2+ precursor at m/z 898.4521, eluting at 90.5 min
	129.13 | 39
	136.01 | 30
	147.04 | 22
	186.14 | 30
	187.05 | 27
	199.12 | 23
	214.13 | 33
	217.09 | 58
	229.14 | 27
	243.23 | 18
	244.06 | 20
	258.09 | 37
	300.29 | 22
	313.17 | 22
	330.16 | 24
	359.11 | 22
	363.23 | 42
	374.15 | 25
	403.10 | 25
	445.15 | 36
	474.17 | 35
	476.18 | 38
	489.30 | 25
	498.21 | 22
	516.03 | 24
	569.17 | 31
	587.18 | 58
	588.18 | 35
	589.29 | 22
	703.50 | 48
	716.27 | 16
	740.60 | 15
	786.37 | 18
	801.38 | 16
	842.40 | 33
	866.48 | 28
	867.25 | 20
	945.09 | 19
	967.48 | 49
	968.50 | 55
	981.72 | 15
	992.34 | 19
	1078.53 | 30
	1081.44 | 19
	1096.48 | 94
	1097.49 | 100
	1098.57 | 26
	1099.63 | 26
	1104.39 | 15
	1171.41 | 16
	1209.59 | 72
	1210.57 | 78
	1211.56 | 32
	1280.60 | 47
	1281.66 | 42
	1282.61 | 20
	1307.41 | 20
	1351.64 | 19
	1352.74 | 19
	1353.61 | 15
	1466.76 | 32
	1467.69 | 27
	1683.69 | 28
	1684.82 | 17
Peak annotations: 147.04 is y1 +K; 363.23 is y3 +SE; 476.18 is y4 +L; 589.29 is y5 +L; 703.50 is y6 +N; 866.48 is y7 +Y; 967.48 is y8 +T; 1096.48 is y9 +E; 1209.59 is y10 +I; 1280.60 is y11 +A; 1351.64 is y12 +A; 1466.76 is y13 +D; 217.09 is b2 +TD; 330.16 is b3 +I; 445.15 is b4 +D; 587.18 is b6 +AA; 129.13 is y1-H2O; 258.09 is y2-H2O; 199.12 is b2-H2O; 498.21 is b5-H2O; 569.17 is b6-H2O; 801.38 is a8; 136.01 is immonium Y; 1281.66 is y11 13C; 1352.74 is y12 13C; 1467.69 is y13 13C
Hits:
* TDIDAAIETYNLLSEK (99%)
Mods: none | Molecular formula: C78H126N18O30 | Calculated mass: 1794.8887 Da | Precursor error: +0.5 ppm | Share of listed intensity explained: 48% | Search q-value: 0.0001 | Precursor neutral mass: 1794.890 Da | Order taken from the database: T1-D2, S14-E15

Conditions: Sample species: Xenopus laevis. Sample details: material: egg extract; extract: biotinylated H3.3 N-terminal tail peptide pull-down, streptavidin beads. Enzyme: trypsin. The instrument was Orbitrap Fusion, and the fragmentation method was HCD. Low-resolution MS/MS; allow 0.5 m/z on fragment masses.